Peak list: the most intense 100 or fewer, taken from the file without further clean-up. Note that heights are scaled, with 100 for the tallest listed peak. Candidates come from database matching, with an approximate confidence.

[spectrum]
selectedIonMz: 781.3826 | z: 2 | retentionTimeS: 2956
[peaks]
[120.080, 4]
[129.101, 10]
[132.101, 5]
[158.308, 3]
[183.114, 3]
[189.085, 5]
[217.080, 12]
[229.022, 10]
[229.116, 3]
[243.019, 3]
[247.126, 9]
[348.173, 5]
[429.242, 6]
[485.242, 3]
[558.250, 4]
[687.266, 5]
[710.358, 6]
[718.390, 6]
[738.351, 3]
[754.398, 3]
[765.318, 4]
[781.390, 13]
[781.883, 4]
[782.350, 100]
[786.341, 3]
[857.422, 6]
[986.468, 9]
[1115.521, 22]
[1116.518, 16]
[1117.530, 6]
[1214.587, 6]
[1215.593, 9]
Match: KATQPETTEEVTDL, almost certain, 99%
PTMs: none | Formula: C65H108N16O28 | Share of listed intensity explained: 41% | Bond coverage: 7 of 13 | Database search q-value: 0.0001 | Taxon: Homo sapiens | Measured neutral mass: 1560.751 Da | Stretches of unproven order: K1-Q4, P5-T8
Peaks accounted for:
y1: 132.101
b2-NH3: 183.114
int. TD-CO: 189.085
int. TD: 217.080
y2-H2O: 229.116
y2: 247.126
y3: 348.173
b4: 429.242
b10²⁺: 558.250
b8: 857.422
b9: 986.468
b10: 1115.521
b10 isotope: 1116.518
b10 2nd isotope: 1117.530
b11: 1214.587
b11 isotope: 1215.593

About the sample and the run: Derived from Homo sapiens. Recorded for this sample: material: frontal cortex; clinical group: Alzheimer's disease. Proteolytic enzyme: Lys-N. Data were collected with HCD fragmentation on Orbitrap Eclipse.